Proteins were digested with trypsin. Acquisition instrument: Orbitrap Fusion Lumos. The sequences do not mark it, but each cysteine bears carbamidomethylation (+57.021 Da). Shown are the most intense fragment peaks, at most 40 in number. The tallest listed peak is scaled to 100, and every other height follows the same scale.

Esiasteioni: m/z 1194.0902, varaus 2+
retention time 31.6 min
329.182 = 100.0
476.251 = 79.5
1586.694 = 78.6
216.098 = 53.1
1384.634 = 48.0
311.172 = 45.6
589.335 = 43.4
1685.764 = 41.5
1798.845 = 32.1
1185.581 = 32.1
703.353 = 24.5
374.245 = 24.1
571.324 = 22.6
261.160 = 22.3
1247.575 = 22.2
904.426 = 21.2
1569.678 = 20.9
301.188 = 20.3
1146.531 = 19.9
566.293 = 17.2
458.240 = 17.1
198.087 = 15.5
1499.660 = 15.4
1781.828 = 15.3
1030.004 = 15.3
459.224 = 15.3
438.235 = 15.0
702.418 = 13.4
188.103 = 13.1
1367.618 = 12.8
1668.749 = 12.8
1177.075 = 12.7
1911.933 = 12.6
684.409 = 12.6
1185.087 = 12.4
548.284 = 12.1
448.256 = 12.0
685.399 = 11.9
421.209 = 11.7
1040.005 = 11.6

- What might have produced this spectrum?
  NTIFILVSDHTNQSNHQQYK
Match probability: 99%

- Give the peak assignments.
  438.235	y(3)
566.293	y(4)
703.353	y(5)
904.426	y(7)
1146.531	y(9)
1247.575	y(10)
1384.634	y(11)
1499.660	y(12)
1586.694	y(13)
1685.764	y(14)
1798.845	y(15)
1911.933	y(16)
1030.004	y(17)^2
216.098	b(2)
329.182	b(3)
476.251	b(4)
589.335	b(5)
702.418	b(6)
421.209	y(3)-NH3
548.284	y(4)-H2O
1367.618	y(11)-NH3
1569.678	y(13)-NH3
1668.749	y(14)-NH3
1781.828	y(15)-NH3
198.087	b(2)-H2O
311.172	b(3)-H2O
458.240	b(4)-H2O
459.224	b(4)-NH3
571.324	b(5)-H2O
684.409	b(6)-H2O
685.399	b(6)-NH3
188.103	a(2)
301.188	a(3)
448.256	a(4)
1185.087	p-H2O^2
1185.581	p-NH3^2
261.160	internal-IF
374.245	internal-IFI

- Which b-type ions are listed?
  b2, b3, b4, b5 and b6.

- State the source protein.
  Sulfatase (CTI18_02365, A0A2G8I9Y1), residues 504 to 523; the same sequence is also encoded elsewhere (other genes: 14).